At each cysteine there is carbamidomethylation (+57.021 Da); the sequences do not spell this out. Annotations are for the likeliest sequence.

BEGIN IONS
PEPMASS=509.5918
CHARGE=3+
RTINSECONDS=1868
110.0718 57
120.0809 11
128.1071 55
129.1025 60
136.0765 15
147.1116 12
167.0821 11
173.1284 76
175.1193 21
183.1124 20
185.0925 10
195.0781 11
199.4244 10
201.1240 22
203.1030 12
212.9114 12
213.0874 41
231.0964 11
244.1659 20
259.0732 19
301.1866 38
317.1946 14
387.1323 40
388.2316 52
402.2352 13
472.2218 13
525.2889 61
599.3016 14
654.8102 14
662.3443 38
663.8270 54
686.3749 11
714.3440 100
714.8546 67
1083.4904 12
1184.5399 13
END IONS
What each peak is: 147.1116 = y1 +K, 244.1659 = y2 +P, 301.1866 = y3 +G, 402.2352 = y4 +T, 599.3016 = y11^2+, 663.8270 = y12^2+ +E, 714.3440 = y13^2+ +T, 201.1240 = b2 +VT, 129.1025 = y1-H2O, 654.8102 = y12-H2O^2+, 183.1124 = b2-H2O, 173.1284 = a2, 120.0809 = immonium F, 136.0765 = immonium Y
Potential peptides: {"VTEYNGRGTFTGPK": "firm, 99%"}
Modified residues: none
Formula: C67H103N19O22
Calculated mass: 1525.7525 Da
Precursor error: +0.7 ppm
Explained intensity: 44%
Cleavages seen: 7 of 13
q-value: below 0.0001
Residues the ladder does not order: Y4-F10

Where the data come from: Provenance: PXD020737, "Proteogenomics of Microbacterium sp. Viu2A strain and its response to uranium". This one is from Microbacterium sp. Sample details: strain: Viu2A. The peptides result from digestion with trypsin. Acquisition instrument: Q Exactive HF.